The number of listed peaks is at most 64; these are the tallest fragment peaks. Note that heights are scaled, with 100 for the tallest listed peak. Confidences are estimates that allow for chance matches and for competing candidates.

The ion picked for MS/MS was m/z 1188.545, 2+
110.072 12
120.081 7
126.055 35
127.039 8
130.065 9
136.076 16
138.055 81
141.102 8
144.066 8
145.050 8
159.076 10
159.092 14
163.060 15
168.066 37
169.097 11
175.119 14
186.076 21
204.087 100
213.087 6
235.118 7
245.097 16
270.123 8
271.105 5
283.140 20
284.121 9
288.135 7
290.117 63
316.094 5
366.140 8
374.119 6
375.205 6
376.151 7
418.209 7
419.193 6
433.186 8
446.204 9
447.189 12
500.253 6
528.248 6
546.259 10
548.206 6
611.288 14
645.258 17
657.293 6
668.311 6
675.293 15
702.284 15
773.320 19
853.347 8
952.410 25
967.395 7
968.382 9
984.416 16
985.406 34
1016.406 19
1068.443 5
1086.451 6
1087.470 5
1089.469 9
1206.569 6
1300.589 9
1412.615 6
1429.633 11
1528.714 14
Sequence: TGMLPANYVELTTPN(deam)AGPHYDN
Confidence: probable
Modifications: deamidation on N15 | Formula: C104H154N26O36S | Theoretical neutral mass: 2375.0740 Da | Bond coverage: 12 of 21 | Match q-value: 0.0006 | Measured neutral mass: 2375.075 Da
Peak labels: 110.072: imm(H) | 136.076: imm(Y) | 159.076: b2 | 283.140: int PAN | 290.117: b3 | 446.204: int PANY | 500.253: b5 | 548.206: y4 | 645.258: y5 | 668.311: b7-NH3 | 702.284: y6 | 773.320: y7 | 967.395: y9-H2O | 968.382: y9-NH3 | 985.406: y9 | 1068.443: y10-H2O | 1086.451: y10 | 1300.589: y12 | 1412.615: y13-NH3 | 1429.633: y13 | 1528.714: y14

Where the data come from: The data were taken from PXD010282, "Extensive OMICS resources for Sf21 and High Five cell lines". Species listed for the study: Spodoptera frugiperda and Trichoplusia ni. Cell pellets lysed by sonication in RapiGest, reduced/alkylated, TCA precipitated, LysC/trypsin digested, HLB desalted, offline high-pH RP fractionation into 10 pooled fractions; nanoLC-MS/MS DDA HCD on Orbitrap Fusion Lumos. Protease: trypsin. Note that fragments of known charge are reported as if singly charged.